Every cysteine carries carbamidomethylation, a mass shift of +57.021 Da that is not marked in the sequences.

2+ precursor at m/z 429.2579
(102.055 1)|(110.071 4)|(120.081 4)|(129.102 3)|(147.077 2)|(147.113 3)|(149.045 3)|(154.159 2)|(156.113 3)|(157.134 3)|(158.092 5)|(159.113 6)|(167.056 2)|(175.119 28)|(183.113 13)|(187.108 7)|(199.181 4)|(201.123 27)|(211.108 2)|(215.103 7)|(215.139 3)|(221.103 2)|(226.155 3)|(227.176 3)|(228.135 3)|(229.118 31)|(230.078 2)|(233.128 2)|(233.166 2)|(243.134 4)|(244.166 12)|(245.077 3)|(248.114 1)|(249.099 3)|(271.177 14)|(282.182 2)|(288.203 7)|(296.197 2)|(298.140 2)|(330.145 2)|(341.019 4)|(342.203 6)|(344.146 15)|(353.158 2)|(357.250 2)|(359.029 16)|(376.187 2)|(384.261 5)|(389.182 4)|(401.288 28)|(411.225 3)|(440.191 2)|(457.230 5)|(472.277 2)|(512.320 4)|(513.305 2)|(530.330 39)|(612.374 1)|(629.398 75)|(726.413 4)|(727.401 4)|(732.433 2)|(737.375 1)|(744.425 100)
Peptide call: IDVEILR
How sure: fairly confident, 90%
Mods: none
Formula: C38H68N10O12
Calculated monoisotopic mass: 856.5018 Da
Precursor error: -0.7 ppm
Share of listed intensity explained: 78%
Cleavages seen: 6 of 6
Order taken from the database: none
Annotated peaks: {"immonium E": 102.06, "y1-NH3+": 158.09, "y1+": 175.12, "DV-CO internal": 187.11, "IL-CO internal": 199.18, "a2+": 201.12, "b2-H2O+": 211.11, "DV internal": 215.10, "EI-CO internal": 215.14, "IL internal": 227.18, "b2+": 229.12, "EI internal": 243.13, "y2-NH3+": 271.18, "y2+": 288.20, "VEI internal": 342.20, "DVE internal": 344.15, "y3-NH3+": 384.26, "y3+": 401.29, "b4+": 457.23, "y4-H2O+": 512.32, "y4-NH3+": 513.31, "y4+": 530.33, "y5-NH3+": 612.37, "y5+": 629.40, "y6-H2O+": 726.41, "y6-NH3+": 727.40, "y6+": 744.43}

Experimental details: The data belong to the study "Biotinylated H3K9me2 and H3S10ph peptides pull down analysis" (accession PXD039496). The sample analysed here came from Mus musculus. Sample details: strain: EGFP-SSC cell line; material: spermatogonial stem cell lysate; treatment: H3S10ph peptide bait; time: 48 h differentiation co-culture; extract: biotin-streptavidin peptide pull-down, on-bead digest. The sample was digested using trypsin. The spectra were recorded on Orbitrap Fusion Lumos. Where isotope peaks gave a fragment's charge, it was converted to its singly charged m/z.